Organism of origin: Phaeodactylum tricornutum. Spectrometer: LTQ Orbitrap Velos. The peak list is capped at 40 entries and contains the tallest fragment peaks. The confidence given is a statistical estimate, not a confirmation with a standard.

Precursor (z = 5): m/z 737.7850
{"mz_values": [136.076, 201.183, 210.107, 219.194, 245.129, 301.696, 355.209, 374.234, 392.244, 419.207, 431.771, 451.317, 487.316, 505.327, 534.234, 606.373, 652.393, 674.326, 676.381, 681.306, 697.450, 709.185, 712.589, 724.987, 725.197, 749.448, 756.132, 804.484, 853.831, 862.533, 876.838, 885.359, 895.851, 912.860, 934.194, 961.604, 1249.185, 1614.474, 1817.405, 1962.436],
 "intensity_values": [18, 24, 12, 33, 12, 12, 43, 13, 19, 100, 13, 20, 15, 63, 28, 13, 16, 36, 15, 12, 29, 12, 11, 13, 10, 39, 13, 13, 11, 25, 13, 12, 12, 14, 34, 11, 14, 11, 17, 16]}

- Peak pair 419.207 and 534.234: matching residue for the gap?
  Gap: 115.027 | Match: aspartate (D) | Residue mass: 115.027

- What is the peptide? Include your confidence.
  [iTRAQ8plex]-SIPFLVK[iTRAQ8plex]PDK[iTRAQ8plex]LDGSM[Oxidation]AGDM[Oxidation]GFDPM[Oxidation]R, probability 85%; alternatively [iTRAQ8plex]-SIPFLVK[iTRAQ8plex]PDK[iTRAQ8plex]LDGSM[Oxidation]AGDM[Oxidation]GFDP[Oxidation]MR, probability 5%; alternatively [iTRAQ8plex]-SIPFLVK[iTRAQ8plex]P[Oxidation]DK[iTRAQ8plex]LDGSMAGDM[Oxidation]GFDPM[Oxidation]R, probability 5%

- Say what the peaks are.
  {"y3++": 210.107, "int(PF)": 245.129, "y3-CH4SO+": 355.209, "b1+": 392.244, "y3+": 419.207, "b2-H2O+": 487.316, "b2+": 505.327, "y4+": 534.234, "y6-CH4SO+": 674.326, "y5+": 681.306, "b7++": 697.450, "parent-CH4SO^5": 724.987, "parent-CH4SO^5 13C": 725.197, "b4+": 749.448, "b12+++": 756.132, "b5+": 862.533, "b16+++": 876.838, "y7+": 885.359, "b17+++": 895.851, "b18+++": 934.194, "b6+": 961.604}

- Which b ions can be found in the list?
  b1, b2, b4, b5, b6, b7, b12, b16, b17 and b18.